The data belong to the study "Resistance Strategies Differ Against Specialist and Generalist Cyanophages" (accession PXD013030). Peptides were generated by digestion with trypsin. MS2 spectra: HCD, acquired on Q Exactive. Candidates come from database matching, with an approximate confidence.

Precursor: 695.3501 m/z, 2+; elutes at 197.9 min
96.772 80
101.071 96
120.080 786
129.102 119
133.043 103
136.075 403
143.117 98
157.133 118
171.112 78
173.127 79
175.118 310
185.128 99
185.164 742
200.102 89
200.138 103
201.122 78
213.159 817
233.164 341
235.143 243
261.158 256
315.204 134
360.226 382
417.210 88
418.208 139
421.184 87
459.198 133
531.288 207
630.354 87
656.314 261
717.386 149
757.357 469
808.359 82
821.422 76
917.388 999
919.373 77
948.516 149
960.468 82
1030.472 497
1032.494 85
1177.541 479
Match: VLFLC(+57.02)TGNYFR - 99%
PTMs: carbamidomethylation on C5
Molecular formula: C65H96N16O16S
Monoisotopic mass: 1388.6911 Da
Neutral mass: 1388.686 Da
Order not fixed by the main ion series: V1-L2, G7-F10
Peak labels: y1 at 175.118, y5 at 656.314, y6 at 757.357, y7 at 917.388, y7²⁺ at 459.198, y8 at 1030.472, y9 at 1177.541, b2 at 213.159, b3 at 360.226, a2 at 185.164, internal-LF-CO at 233.164, internal-LF at 261.158, immonium F at 120.080, immonium C(cam) at 133.043, immonium Y at 136.075